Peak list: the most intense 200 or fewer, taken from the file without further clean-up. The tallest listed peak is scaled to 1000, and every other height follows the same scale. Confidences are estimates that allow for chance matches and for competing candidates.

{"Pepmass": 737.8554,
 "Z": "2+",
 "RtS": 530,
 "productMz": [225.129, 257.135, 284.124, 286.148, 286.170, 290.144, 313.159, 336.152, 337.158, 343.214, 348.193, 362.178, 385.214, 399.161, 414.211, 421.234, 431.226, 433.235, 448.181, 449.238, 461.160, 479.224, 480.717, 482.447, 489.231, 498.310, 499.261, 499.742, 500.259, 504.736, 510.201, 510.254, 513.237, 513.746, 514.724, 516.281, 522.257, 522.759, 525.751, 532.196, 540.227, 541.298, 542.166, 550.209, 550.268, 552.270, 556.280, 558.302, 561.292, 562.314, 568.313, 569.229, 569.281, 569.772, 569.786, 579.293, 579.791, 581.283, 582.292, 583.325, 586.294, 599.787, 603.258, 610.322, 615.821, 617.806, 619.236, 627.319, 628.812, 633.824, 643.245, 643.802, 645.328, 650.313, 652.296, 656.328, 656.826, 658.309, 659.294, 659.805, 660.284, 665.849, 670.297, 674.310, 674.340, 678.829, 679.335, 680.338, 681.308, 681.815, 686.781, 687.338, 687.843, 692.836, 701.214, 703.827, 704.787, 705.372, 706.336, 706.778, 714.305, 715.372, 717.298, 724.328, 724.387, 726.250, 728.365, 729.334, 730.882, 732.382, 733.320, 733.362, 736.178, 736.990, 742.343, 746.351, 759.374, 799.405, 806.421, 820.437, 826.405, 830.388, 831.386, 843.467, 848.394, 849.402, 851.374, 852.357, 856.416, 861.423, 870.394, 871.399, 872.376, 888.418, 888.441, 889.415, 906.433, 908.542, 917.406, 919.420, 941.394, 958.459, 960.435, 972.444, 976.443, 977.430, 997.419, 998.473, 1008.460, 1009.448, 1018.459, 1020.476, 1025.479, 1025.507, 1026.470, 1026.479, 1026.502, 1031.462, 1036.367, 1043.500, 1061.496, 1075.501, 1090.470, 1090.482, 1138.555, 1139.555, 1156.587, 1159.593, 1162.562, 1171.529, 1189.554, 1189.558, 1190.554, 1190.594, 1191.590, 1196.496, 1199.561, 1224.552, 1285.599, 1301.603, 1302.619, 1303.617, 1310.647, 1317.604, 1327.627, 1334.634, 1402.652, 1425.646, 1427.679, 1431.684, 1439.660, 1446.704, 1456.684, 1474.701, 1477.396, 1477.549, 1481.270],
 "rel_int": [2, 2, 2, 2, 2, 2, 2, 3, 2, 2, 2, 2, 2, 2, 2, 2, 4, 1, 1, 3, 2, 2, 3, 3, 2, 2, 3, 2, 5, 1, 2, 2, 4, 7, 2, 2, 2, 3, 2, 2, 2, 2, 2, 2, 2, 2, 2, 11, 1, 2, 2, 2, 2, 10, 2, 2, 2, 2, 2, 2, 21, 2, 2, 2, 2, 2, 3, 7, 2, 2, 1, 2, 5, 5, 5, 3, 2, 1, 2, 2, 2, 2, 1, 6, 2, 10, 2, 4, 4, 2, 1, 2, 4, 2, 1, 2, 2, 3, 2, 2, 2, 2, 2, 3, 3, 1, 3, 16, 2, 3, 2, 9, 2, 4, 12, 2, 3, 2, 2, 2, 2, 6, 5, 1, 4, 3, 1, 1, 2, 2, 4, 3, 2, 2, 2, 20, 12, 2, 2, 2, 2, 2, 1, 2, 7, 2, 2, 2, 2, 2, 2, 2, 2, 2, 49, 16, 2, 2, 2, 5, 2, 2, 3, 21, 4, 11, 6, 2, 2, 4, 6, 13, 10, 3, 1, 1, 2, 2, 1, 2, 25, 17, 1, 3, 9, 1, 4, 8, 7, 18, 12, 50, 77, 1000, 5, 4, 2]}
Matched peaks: y(2) = 286.148 | b(3) = 336.152 | y(3) = 385.214 | b(4)-H2O = 431.226 | b(4) = 449.238 | y(4) = 499.261 | y(8)-H2O^2 = 504.736 | y(8)^2 = 513.746 | a(5) = 558.302 | b(5) = 586.294 | y(11)^2 = 687.338 | y(11)^2 M+1 = 687.843 | a(6) = 705.372 | y(6)-H2O = 724.328 | precursor-NH3^2 = 729.334 | b(6) = 733.362 | y(6) = 742.343 | b(7)-NH3 = 830.388 | b(7)-NH3 M+1 = 831.386 | y(7)-NH3 = 872.376 | y(7) = 889.415 | b(8) = 976.443 | y(8)-H2O = 1008.460 | y(8)-NH3 = 1009.448 | y(8) = 1026.479 | b(9) = 1090.482 | y(9) = 1139.555 | b(10) = 1189.558 | b(10) M+1 = 1190.554 | y(10)-NH3 = 1285.599 | y(10) = 1302.619 | y(10) M+1 = 1303.617 | precursor = 1474.701
What it could be:
#1 TAYLHFNENVQ(-17.03)R	35%
#2 other	65%
Neutral mass: 1473.696 Da

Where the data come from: Proteolytic enzyme: trypsin. The instrument in this experiment was timsTOF Pro; ions were fragmented by CID.